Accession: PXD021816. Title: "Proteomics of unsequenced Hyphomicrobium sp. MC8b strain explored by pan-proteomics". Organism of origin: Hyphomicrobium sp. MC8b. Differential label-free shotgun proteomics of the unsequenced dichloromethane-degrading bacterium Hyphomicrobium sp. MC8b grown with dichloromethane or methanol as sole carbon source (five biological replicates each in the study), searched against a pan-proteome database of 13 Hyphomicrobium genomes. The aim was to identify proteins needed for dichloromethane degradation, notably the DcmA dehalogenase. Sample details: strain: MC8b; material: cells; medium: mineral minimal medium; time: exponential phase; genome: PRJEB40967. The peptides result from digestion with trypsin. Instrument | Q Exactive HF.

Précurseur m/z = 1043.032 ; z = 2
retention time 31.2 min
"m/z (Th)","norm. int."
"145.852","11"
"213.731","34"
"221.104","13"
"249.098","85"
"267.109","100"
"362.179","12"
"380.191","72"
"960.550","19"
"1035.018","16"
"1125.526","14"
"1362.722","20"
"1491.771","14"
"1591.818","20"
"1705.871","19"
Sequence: EHLNTGASSDISQATNIAKK
How sure: 90%
Modifications: none
Theoretical neutral mass: 2084.0498 Da
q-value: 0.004
Neutral mass: 2084.049 Da
Labelled peaks:
mz,ion
249.098,b2-18
267.109,b2
362.179,b3-18
380.191,b3
960.550,y9
1125.526,b11
1362.722,y13
1591.818,y16
1705.871,y17